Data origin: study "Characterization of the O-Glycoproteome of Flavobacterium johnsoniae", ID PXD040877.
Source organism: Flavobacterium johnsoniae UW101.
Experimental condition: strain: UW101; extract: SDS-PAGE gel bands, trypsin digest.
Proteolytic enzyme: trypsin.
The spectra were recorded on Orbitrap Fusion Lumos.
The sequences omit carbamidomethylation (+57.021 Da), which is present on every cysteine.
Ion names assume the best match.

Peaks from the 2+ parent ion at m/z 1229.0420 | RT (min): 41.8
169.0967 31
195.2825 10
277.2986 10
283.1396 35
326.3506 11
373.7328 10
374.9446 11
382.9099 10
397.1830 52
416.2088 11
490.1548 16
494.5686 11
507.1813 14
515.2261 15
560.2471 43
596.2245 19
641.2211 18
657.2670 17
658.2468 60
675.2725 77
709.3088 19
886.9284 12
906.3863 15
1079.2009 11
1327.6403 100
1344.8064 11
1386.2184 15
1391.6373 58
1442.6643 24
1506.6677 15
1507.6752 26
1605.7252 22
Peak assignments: {"1327.6403": "y11-CH4SO", "675.2725": "b6", "658.2468": "b6-NH3", "1391.6373": "y11", "397.1830": "b4", "560.2471": "b5", "283.1396": "b3", "169.0967": "b2", "1507.6752": "y12+i", "1442.6643": "y12-CH4SO", "1605.7252": "y13-CH4SO", "709.3088": "y5", "596.2245": "y4", "657.2670": "b6-H2O", "1506.6677": "y12", "507.1813": "int NNYD"}
Sequence: (+26)-AANNYDIYDPETNQIIM(ox)NCR
Chance of being right: 0.40